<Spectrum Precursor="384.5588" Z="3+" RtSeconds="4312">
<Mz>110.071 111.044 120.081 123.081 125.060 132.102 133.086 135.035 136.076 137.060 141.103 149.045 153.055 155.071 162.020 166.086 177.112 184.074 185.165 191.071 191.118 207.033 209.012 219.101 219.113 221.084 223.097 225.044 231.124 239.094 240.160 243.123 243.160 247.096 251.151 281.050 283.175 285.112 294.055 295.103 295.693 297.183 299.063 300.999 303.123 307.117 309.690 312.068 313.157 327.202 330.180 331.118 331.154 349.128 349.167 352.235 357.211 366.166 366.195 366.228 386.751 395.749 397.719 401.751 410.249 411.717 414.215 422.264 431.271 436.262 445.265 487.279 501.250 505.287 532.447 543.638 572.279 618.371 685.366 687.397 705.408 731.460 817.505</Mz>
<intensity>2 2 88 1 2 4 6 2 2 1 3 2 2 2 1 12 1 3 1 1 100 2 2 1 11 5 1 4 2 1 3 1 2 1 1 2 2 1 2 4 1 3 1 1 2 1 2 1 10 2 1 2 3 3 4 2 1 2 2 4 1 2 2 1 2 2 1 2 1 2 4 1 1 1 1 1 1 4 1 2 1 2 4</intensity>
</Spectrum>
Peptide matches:
1. APAKHLIASML [90%]
Elemental formula: C52H90N14O13S
Intensity explained: 8%
Bond coverage: 6 of 10
Protein's organism: Homo sapiens
Residues whose order the peaks leave open: A1-H5
Ion assignments:
110.071 → immonium H
132.102 → y1
141.103 → a2
309.690 → b6++
366.228 → b7++
401.751 → b8++
436.262 → b9-H2O++
445.265 → b9++
487.279 → b5-H2O
505.287 → b5
618.371 → b6
731.460 → b7

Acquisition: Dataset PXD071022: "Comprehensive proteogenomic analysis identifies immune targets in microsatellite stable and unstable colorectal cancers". Species sampled: Homo sapiens. Sample details: material: primary tumor tissue (colon); clinical group: colorectal adenocarcinoma; extract: HLA class I peptides (W6/32 immunoprecipitation). These peptides were analyzed without prior protease digestion. Source instrument: Orbitrap Ascend.